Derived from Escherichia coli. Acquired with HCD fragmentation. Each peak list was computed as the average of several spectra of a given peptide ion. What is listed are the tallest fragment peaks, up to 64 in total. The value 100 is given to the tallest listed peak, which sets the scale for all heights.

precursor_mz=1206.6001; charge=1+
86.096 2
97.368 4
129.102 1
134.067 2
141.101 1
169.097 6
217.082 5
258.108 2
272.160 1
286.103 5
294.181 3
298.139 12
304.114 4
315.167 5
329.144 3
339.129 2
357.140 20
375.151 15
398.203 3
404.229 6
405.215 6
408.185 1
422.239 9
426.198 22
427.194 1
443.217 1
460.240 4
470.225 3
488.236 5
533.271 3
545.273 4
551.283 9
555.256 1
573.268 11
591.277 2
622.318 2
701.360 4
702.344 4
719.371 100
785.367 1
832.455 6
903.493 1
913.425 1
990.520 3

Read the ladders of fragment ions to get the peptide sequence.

Precursor (1+) at m/z 1206.6001: neutral mass 1205.593 Da.

y series read C-terminus first; origin at water plus a proton (19.018):
y2 294.181: +275.163 = a gap that could be F + K
y3 422.239: +128.058 = Q
y4 551.283: +129.044 = E
y5 622.318: +71.035 = A
y6 719.371: +97.053 = P
y7 832.455: +113.084 = L/I
y8 903.493: +71.038 = A
y9 990.520: +87.027 = S
Gap from the last y ion to MH+: 216.08 = a gap that could be C + L/I, or D + T, or E + S

b series, N-terminal residue first, counted from a proton (1.007):
b2 217.082: +216.075 = a gap that could be C + L/I, or D + T, or E + S
b3 304.114: +87.032 = S
b4 375.151: +71.037 = A
b5 488.236: +113.085 = L/I
b ion 785.367: +297.131 = a stretch that the mass alone does not identify
b ion 913.425: +128.058 = Q
From the end of the b ladder to the whole peptide (MH+, less water): 275.16 = a gap that could be F + K

Result: (216.075 Da)SALPAEQ(275.163 Da), incomplete where a mass is shown. L stands for leucine or isoleucine, which have the same mass.

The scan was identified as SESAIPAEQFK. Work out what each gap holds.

The gap of 216.075 is SE, calculated 216.075.
The gap of 275.163 is FK, calculated 275.163.
Whole peptide: calculated 1205.593 Da, measured 1205.593.

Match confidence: confident, 99%
Peaks accounted for:
immonium L/I	86.096
y1-H2O	129.102
internal PA-CO	141.101
internal PA	169.097
b2	217.082
internal EQ	258.108
internal SAI	272.160
y2	294.181
internal PAE	298.139
b3	304.114
internal AEQ	329.144
b4	375.151
y3-H2O	404.229
y3	422.239
internal PAEQ	426.198
internal PAEQ iso1	427.194
a5	460.240
b5-H2O	470.225
b5	488.236
y4-H2O	533.271
y4	551.283
internal PAEQF	573.268
y5	622.318
y6-H2O	701.360
y6-NH3	702.344
y6	719.371
b8	785.367
y7	832.455
y8	903.493
b9	913.425
y9	990.520